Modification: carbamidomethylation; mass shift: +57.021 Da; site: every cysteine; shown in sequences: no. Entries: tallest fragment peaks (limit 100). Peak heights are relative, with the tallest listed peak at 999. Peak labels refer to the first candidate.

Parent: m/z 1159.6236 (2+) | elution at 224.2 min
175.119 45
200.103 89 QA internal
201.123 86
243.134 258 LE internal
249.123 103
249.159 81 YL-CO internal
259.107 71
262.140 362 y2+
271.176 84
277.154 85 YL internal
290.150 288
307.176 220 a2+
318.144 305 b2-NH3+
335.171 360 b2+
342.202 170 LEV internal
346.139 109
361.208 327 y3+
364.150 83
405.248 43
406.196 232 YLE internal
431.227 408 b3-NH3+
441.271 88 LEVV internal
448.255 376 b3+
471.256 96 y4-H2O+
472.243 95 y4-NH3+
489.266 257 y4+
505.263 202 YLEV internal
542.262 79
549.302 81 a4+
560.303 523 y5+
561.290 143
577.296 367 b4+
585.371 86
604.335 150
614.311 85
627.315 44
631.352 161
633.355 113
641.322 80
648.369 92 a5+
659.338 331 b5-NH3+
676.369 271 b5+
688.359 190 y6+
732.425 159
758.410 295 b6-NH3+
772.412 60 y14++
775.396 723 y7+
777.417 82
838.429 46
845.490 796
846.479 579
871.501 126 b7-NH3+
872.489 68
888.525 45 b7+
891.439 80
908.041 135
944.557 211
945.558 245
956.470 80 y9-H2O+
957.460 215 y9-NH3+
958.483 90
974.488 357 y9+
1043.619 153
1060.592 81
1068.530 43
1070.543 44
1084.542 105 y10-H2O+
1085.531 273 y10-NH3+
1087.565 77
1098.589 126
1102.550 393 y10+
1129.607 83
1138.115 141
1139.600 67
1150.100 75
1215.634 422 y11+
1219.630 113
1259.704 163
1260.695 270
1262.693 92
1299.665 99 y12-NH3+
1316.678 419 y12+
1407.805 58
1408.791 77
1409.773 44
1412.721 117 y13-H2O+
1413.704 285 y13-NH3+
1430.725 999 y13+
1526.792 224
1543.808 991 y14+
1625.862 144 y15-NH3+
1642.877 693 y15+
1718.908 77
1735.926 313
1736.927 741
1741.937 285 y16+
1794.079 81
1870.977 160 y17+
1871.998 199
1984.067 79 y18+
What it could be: {"[+43.0058]-KYLEVVLNTLQQASQAQVDK": "99%"}
Mods: carbamylation on the N-terminus; Elemental formula: C101H168N28O34; Matched intensity: 63%; Protein: Importin subunit beta-1 (KPNB1, Q14974); Taxon: Homo sapiens; Stretches of unproven order: K1-Y2, Q12-A13, D19-K20

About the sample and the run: Biological source: Homo sapiens. The sample: strain: LoVo. Protease for the digest: trypsin. Method used for fragmentation: HCD.